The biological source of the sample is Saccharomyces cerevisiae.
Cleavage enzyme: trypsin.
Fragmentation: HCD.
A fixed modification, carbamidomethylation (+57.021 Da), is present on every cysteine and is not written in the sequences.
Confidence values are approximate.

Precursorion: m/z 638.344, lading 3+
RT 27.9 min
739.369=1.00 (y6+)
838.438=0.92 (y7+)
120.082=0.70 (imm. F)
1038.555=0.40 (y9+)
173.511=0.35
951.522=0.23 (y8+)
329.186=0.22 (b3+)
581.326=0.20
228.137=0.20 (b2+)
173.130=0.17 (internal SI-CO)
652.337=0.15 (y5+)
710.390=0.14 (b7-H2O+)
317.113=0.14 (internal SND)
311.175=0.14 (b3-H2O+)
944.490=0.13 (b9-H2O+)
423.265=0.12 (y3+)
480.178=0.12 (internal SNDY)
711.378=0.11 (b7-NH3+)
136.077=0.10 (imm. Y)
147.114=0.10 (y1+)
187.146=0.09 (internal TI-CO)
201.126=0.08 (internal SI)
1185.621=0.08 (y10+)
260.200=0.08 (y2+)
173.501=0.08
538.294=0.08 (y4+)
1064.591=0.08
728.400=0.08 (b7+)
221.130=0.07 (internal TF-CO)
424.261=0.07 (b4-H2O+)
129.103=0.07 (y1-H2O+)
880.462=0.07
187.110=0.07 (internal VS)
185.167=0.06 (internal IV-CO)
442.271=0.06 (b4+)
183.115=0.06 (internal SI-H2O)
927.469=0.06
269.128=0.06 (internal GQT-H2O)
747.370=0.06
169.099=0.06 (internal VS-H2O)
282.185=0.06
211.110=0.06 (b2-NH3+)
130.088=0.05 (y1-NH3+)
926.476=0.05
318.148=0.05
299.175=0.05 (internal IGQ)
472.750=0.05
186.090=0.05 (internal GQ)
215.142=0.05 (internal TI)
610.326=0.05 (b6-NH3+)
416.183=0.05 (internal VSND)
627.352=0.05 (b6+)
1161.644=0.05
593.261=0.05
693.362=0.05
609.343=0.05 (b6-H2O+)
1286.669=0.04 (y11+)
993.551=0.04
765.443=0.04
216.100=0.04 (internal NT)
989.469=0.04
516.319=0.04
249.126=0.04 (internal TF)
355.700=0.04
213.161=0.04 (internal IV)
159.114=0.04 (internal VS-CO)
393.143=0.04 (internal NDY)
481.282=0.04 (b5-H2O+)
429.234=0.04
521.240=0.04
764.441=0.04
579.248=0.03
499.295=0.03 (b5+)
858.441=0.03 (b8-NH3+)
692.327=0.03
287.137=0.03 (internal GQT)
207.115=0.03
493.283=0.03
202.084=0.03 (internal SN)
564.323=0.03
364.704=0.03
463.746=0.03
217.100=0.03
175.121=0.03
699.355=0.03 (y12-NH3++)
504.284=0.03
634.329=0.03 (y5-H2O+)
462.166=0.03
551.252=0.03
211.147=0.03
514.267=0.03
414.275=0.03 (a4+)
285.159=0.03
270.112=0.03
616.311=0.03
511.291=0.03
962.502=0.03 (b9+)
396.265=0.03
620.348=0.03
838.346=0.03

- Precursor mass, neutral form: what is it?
  From (m/z − 1.00728) × 3 we get 1912.010 Da.

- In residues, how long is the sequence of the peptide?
  17 residues.

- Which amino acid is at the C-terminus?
  K (lysine).

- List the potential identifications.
  LNTIGQTFSIVSNDYLK
Match probability: 0.99

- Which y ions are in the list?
  y1, y2, y3, y4, y5, y6, y7, y8, y9, y10 and y11.

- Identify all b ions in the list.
  b2, b3, b4, b5, b6, b7 and b9.

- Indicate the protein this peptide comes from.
  Cell wall mannoprotein PST1 (PST1, Q12355), residues 246 to 262.